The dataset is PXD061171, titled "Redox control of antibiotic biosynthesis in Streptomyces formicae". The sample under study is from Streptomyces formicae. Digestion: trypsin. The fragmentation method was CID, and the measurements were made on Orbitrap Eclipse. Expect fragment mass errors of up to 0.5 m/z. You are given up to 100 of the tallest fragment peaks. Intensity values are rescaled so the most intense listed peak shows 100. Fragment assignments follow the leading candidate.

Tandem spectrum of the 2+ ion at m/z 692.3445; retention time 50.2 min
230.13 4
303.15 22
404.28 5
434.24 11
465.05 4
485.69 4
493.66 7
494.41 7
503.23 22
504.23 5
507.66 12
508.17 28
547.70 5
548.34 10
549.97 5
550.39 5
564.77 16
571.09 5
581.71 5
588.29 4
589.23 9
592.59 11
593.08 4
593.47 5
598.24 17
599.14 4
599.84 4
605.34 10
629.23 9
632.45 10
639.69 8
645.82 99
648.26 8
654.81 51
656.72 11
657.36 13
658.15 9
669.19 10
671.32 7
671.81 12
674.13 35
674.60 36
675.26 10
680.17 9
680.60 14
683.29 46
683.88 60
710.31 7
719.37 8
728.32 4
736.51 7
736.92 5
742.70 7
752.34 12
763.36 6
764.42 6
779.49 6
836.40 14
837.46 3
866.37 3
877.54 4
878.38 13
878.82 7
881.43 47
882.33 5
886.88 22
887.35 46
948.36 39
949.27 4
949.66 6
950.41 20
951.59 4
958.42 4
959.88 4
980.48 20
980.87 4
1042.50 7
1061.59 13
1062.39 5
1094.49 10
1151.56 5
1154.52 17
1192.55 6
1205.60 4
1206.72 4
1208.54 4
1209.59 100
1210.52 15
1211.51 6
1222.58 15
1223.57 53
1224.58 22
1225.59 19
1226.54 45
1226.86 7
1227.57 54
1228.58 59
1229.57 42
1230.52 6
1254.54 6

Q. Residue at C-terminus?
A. It is arginine (R).

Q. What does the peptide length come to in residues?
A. The peptide has 9 residues.

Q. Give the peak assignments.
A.
1209.59: b8+
881.43: b5+
683.29: prec-H2O++
503.23: y4+
980.48: b6+
950.41: y8+
1210.52: b8+ isotope
836.40: y7+
752.34: b4+
434.24: b1+
605.34: b3+
1094.49: b7+
548.34: b2+
1192.55: b8-NH3+
779.49: y6+
504.23: y4+ isotope
882.33: b5+ isotope
404.28: y3+
588.29: b3-NH3+
951.59: y8+ isotope
837.46: y7+ isotope

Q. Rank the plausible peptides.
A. [TMTpro]-ENGFEVNDR
P(correct): 99%

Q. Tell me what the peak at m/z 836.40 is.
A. Assignment for m/z 836.40: y7+, i.e. the last 7 residues (GFEVNDR), charge 1+.

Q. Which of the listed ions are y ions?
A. y3, y4, y6, y7 and y8.